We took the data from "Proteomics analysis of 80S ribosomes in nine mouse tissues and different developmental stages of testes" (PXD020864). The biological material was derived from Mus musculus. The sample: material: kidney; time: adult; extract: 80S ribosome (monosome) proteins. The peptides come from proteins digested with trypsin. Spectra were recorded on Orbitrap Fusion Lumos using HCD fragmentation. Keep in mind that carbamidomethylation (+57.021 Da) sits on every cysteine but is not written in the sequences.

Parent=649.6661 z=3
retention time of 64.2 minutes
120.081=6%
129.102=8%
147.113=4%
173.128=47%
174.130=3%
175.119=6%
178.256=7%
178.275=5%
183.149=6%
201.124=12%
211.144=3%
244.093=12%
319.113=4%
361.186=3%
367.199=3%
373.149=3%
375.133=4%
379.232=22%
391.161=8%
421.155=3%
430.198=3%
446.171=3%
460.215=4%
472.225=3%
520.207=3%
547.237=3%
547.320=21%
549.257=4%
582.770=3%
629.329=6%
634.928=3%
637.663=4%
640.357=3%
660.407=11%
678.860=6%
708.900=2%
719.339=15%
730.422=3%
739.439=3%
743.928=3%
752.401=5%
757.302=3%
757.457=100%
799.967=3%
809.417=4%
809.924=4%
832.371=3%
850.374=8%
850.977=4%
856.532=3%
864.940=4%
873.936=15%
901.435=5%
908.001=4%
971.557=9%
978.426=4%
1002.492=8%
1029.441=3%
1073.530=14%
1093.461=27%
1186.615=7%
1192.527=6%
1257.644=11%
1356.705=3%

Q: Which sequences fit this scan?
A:
#1 TVENFVALATGEKGYGYK, 99%

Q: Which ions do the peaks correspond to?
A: y1 147.113 | y3 367.199 | y8 901.435 | y9 1002.492 | y10 1073.530 | y11 1186.615 | y12 1257.644 | y12^2 629.329 | y13 1356.705 | y13^2 678.860 | y14^2 752.401 | y15^2 809.417 | y16^2 873.936 | b2 201.124 | y1-H2O 129.102 | y16-H2O^2 864.940 | a2 173.128 | internal NFV 361.186 | internal ENF-H2O 373.149 | internal ENF 391.161 | imm F 120.081 | a2 isotope 174.130 | y15^2 isotope 809.924